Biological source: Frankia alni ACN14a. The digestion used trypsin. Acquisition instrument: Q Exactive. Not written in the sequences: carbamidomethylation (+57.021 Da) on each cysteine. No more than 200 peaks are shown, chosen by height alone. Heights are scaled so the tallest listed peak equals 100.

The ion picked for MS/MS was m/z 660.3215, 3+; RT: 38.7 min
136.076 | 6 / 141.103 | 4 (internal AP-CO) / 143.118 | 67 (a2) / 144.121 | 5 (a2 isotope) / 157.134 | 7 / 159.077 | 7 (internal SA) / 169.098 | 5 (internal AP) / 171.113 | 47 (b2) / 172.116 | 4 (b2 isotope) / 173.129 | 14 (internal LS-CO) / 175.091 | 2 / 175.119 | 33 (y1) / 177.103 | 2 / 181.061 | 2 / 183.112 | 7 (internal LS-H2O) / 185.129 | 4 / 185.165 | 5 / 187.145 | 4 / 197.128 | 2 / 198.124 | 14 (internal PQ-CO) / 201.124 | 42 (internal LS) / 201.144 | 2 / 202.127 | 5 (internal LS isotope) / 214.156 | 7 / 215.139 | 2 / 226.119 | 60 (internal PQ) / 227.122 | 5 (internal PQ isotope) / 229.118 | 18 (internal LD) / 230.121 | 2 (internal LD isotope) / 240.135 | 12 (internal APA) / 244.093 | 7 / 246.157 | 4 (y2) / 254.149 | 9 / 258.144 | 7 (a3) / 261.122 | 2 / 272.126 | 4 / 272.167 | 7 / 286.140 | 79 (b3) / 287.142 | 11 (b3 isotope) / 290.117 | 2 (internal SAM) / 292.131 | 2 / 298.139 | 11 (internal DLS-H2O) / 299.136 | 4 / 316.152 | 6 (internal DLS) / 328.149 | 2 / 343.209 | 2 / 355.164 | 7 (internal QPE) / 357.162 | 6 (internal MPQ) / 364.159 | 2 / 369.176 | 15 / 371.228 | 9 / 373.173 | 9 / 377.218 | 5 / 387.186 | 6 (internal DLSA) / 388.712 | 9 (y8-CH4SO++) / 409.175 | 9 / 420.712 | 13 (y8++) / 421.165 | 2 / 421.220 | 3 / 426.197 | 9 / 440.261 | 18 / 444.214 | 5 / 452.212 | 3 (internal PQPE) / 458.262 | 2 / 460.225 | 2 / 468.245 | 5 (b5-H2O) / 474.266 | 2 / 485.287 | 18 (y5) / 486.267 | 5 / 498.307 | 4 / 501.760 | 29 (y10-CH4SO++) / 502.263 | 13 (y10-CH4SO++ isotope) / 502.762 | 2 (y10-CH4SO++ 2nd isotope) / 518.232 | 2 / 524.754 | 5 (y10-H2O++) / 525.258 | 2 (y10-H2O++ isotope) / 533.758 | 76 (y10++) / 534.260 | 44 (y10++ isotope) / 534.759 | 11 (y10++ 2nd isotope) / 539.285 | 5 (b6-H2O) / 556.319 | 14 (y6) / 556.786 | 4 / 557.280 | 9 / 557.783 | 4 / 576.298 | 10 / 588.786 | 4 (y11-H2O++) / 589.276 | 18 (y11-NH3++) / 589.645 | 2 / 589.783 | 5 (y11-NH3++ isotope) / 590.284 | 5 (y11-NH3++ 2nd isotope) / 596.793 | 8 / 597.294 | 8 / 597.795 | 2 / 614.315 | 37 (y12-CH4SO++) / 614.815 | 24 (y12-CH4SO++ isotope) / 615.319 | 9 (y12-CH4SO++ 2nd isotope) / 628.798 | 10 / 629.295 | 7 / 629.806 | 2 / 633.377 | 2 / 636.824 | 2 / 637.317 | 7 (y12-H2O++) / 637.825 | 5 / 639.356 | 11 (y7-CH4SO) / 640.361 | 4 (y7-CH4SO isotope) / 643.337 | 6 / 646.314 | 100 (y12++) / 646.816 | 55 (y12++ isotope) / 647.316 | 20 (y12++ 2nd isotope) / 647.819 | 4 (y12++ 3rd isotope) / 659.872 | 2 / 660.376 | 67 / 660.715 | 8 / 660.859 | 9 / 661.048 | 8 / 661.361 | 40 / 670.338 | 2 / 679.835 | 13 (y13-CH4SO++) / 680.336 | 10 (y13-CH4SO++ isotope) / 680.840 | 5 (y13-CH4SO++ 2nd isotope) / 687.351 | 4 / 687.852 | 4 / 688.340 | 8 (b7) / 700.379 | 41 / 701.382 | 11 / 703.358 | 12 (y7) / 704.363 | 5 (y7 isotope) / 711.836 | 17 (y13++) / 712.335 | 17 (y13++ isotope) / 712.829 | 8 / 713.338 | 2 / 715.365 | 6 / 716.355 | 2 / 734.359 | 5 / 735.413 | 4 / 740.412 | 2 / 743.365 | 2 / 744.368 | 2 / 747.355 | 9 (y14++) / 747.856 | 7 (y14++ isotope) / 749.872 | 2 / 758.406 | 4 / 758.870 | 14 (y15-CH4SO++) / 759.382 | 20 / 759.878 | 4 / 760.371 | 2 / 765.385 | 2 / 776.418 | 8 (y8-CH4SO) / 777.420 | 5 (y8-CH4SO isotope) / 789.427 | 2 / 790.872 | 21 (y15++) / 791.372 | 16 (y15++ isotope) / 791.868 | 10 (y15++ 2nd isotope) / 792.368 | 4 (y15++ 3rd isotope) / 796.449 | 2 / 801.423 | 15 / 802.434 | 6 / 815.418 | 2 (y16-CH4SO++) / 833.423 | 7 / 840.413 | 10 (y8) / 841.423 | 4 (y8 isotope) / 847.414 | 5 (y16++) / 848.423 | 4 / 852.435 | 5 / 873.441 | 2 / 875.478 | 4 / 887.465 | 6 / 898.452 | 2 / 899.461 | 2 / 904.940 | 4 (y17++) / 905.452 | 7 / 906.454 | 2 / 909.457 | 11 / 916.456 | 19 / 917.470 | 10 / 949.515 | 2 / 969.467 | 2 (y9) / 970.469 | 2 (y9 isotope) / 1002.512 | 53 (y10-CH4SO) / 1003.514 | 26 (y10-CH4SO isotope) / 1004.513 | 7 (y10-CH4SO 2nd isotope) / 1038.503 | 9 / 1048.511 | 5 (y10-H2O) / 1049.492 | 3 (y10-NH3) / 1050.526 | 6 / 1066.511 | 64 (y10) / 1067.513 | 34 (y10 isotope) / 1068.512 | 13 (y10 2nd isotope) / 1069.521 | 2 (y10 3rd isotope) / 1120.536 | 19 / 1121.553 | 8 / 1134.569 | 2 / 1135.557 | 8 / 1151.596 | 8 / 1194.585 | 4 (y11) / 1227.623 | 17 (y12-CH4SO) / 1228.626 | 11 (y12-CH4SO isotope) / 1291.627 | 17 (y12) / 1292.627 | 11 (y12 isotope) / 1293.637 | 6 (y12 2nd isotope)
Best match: GLDLSAMPQPEHM[Oxidation]APAAAR (99%)
Modifications: oxidation on M13
Chemical formula: C83H135N25O27S2
Precursor error: +1.3 ppm
Intensity explained: 68%
Bonds covered: 15 of 18
Protein: Oxidoreductase (FRAAL5341, Q0REX8)
Measured neutral mass: 1977.943 Da